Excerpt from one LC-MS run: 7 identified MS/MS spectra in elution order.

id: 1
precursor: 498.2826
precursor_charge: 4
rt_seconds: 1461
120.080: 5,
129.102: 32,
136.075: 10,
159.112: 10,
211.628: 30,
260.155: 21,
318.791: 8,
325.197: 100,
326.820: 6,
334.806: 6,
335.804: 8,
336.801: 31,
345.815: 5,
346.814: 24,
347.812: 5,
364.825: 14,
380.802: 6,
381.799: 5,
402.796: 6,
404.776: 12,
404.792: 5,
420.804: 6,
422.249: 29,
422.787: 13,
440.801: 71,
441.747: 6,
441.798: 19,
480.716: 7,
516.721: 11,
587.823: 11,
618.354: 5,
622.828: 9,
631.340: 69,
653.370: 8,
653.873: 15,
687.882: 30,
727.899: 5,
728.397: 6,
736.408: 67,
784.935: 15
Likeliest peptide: RPAPPPISGGGYRARPAKAA
Chance of being right: 0.90
Intensity explained: 53%; Species: Homo sapiens; Neutral mass: 1989.101 Da
Fragment ions: 587.823 y12++ | 631.340 y13++ | 687.882 y14++ | 736.408 y15++ | 784.935 y16++ | 325.197 b3 | 422.249 b4 | 211.628 b4++ | 260.155 b5++ | 622.828 y13-NH3++ | 727.899 y15-NH3++ | 136.075 Imm-Y | 728.397 y15-NH3++ iso1

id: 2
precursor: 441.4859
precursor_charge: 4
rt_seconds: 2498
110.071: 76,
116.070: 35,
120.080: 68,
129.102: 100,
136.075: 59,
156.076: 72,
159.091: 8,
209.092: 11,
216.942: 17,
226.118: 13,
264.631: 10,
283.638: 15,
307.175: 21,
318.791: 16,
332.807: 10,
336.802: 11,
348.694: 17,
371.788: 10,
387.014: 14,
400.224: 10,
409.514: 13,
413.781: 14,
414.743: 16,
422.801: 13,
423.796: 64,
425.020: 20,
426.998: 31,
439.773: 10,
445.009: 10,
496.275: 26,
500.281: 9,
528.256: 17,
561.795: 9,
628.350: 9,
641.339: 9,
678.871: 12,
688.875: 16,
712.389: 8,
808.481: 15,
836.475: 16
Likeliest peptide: HKFDLMYAKRAFVH
Chance of being right: 0.90
Intensity explained: 39%; Neutral mass: 1761.914 Da
Fragment ions: 156.076 y1 | 414.743 y7++ | 496.275 y8++ | 561.795 y9++ | 528.256 b4 | 264.631 b4++ | 641.339 b5 | 110.071 Imm-H | 120.080 Imm-F | 136.075 Imm-Y

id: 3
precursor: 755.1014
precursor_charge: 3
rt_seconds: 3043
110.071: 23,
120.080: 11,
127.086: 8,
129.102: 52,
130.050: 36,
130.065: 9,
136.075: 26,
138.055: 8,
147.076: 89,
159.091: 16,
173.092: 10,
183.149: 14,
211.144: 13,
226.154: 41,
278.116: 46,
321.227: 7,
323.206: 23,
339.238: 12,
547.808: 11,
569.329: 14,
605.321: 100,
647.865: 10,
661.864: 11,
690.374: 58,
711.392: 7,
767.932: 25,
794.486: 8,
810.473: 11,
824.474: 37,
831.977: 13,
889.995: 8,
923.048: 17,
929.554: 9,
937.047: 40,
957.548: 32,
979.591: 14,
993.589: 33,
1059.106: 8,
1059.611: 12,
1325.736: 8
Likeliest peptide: LPKPPKPVSKMRMATPLLMQ
Chance of being right: 0.90
Intensity explained: 37%; Species: Homo sapiens; Neutral mass: 2262.282 Da
Fragment ions: 147.076 y1 | 278.116 y2 | 211.144 b2 | 339.238 b3 | 831.977 b15++ | 937.047 b17++ | 993.589 b18++ | 1059.106 b19++ | 130.050 y1-NH3 | 321.227 b3-H2O | 183.149 a2 | 323.206 int PKP | 1059.611 b19++ iso1

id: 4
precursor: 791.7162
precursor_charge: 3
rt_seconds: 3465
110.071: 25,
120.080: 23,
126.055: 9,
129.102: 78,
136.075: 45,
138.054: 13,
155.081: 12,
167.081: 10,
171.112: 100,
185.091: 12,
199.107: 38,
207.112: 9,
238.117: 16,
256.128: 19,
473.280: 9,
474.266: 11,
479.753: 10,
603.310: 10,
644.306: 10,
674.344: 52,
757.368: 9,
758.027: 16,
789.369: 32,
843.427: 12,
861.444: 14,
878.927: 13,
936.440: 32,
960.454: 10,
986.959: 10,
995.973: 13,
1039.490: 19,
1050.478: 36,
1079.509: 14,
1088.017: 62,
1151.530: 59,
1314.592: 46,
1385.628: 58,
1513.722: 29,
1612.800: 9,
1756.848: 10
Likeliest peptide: TPPSAYGSVKAYTNFDAERDAL
Chance of being right: 0.99
Intensity explained: 80%; Neutral mass: 2372.127 Da
Fragment ions: 474.266 y4 | 603.310 y5 | 674.344 y6 | 789.369 y7 | 936.440 y8 | 1050.478 y9 | 1151.530 y10 | 1314.592 y11 | 1385.628 y12 | 1513.722 y13 | 757.368 y13++ | 1612.800 y14 | 1756.848 y16 | 878.927 y16++ | 960.454 y17++ | 995.973 y18++ | 1039.490 y19++ | 1088.017 y20++ | 758.027 y21+++ | 199.107 b2 | 986.959 y18-H2O++ | 1079.509 y20-NH3++ | 171.112 a2 | 167.081 int PS-H2O | 185.091 int PS | 238.117 int PSA-H2O | 256.128 int PSA | 120.080 Imm-F | 136.075 Imm-Y

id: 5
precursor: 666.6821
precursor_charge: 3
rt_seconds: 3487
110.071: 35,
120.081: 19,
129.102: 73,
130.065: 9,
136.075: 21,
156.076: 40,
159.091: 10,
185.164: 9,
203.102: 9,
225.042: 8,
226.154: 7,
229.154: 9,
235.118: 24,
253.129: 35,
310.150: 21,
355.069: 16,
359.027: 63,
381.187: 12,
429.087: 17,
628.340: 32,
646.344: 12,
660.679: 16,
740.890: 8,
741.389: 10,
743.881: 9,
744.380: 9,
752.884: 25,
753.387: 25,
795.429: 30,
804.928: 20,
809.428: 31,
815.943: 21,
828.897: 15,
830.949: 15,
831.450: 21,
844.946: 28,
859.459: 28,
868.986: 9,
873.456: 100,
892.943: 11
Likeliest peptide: DGSLWRYRAGLAASLAGPH
Chance of being right: 0.90
Intensity explained: 54%; Species: Homo sapiens; Neutral mass: 1997.024 Da
Fragment ions: 156.076 y1 | 253.129 y2 | 310.150 y3 | 381.187 y4 | 628.340 y18+++ | 752.884 b14++ | 809.428 b15++ | 844.946 b16++ | 873.456 b17++ | 235.118 y2-H2O | 804.928 y15-NH3++ | 743.881 b14-H2O++ | 660.679 p-H2O+++ | 110.071 Imm-H | 136.075 Imm-Y | 159.091 Imm-W | 744.380 b14-H2O++ iso1 | 753.387 b14++ iso1

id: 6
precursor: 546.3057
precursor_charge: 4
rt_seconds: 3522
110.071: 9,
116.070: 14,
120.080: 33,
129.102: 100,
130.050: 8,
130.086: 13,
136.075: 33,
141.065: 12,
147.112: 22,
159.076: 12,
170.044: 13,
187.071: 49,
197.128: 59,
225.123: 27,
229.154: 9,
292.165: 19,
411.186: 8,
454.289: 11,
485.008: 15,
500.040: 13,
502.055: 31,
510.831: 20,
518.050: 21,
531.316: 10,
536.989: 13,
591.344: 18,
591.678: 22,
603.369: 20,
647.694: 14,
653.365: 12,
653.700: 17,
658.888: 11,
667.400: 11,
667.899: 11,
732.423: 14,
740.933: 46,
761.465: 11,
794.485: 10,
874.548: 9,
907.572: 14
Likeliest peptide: [Gln->pyro-Glu]-QLGEYKFQNALLVRYTKK
Chance of being right: 0.99
Intensity explained: 77%; Species: Homo sapiens; Neutral mass: 2181.194 Da
Fragment ions: 147.112 y1 | 794.485 y6 | 907.572 y7 | 454.289 y7++ | 510.831 y8++ | 603.369 y10++ | 667.400 y11++ | 740.933 y12++ | 536.989 y13+++ | 591.344 y14+++ | 653.365 y16+++ | 225.123 b2 | 411.186 b4 | 129.102 y1-H2O | 130.086 y1-NH3 | 658.888 y11-NH3++ | 732.423 y12-NH3++ | 197.128 a2 | 159.076 int GE-CO | 187.071 int GE | 292.165 int YK | 120.080 Imm-F | 136.075 Imm-Y | 591.678 y14+++ iso1 | 653.700 y16+++ iso1 | 667.899 y11++ iso1

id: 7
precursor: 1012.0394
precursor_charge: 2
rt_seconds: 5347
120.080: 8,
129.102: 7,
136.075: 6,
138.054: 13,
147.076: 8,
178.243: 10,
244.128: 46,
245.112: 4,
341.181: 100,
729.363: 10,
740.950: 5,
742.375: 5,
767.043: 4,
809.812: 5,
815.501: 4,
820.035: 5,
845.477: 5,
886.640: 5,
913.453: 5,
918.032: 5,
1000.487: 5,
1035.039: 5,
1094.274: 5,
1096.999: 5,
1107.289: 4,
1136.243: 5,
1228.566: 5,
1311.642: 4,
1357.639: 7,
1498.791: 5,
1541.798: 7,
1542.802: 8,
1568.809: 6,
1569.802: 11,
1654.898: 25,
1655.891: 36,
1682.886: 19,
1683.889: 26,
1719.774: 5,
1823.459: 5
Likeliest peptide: DRAPFAAPSPFAELVLPPQ
Chance of being right: 0.90
Intensity explained: 69%; Species: Homo sapiens; Neutral mass: 2022.064 Da
Fragment ions: 147.076 y1 | 244.128 y2 | 341.181 y3 | 729.363 b7 | 913.453 b9 | 1357.639 b13 | 1569.802 b15 | 1682.886 b16 | 1541.798 a15 | 1654.898 a16 | 120.080 Imm-F | 1542.802 a15 iso1 | 1655.891 a16 iso1 | 1683.889 b16 iso1

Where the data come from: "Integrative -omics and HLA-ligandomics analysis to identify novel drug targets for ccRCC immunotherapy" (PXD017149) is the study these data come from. The sample was prepared from Homo sapiens. Prep note: protease digestion skipped. The instrument in this experiment was LTQ Orbitrap; ions were fragmented by HCD.